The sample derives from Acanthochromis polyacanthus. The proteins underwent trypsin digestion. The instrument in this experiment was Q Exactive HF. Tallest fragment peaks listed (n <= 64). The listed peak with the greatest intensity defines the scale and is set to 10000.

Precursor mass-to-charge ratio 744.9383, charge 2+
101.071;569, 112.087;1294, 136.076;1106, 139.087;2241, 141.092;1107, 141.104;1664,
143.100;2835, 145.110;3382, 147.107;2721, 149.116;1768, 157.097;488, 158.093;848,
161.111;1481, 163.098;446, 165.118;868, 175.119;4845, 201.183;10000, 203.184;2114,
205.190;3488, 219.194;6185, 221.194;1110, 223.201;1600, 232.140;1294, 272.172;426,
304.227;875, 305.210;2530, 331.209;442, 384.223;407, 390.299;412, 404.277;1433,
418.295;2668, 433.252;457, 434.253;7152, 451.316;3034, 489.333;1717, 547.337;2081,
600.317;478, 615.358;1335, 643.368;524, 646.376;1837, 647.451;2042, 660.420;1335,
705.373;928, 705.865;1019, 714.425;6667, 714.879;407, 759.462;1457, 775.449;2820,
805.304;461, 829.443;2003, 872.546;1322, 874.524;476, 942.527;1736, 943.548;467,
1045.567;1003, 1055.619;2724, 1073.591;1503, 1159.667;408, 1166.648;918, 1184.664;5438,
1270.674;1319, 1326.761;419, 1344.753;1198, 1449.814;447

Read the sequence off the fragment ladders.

In neutral form, the 2+ precursor at m/z 744.9383 has a mass of 1487.862 Da.

From a start of water plus a proton (19.018), the y ions read from the C-terminal end:
y1 175.119: +156.101 = R
y2 232.140: +57.021 = G
y3 331.209: +99.069 = V
y 615.358: +284.149 = possibly Q + R (order not shown)
y 714.425: +99.067 = V
y 829.443: +115.018 = D
y 942.527: +113.084 = L/I
y 1055.619: +113.092 = L/I
Subtracting the last y ion from MH+: 433.25 = E with the terminal +304.21

b ladder, starting at 1.007 for a proton, read from the N-terminus:
b1 434.253: +433.246 = E with the terminal +304.21
b2 547.337: +113.084 = L/I
b3 660.420: +113.083 = L/I
b4 775.449: +115.029 = D
b5 874.524: +99.075 = V

That gives [+304.2054]-ELLDV{284.149}VGR; these steps do not settle the rest. Mass does not tell L from I, so L stands for either.

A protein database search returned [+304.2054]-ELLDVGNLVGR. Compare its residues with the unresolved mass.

284.149 Da is GNL, whose residues add up to 284.148.
The whole peptide comes to 1487.861 Da, against 1487.862 measured.

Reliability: almost certain
Assigned peaks:
| m/z | ion |
|---|---|
| 112.087 | Imm-R-NH3 |
| 158.093 | y1-NH3 |
| 175.119 | y1 |
| 232.140 | y2 |
| 305.210 | intact tag |
| 331.209 | y3 |
| 384.223 | internal-VGNL |
| 434.253 | b1 |
| 547.337 | b2 |
| 615.358 | y6 |
| 660.420 | b3 |
| 714.425 | y7 |
| 775.449 | b4 |
| 829.443 | y8 |
| 874.524 | b5 |
| 942.527 | y9 |
| 1045.567 | b7 |
| 1055.619 | y10 |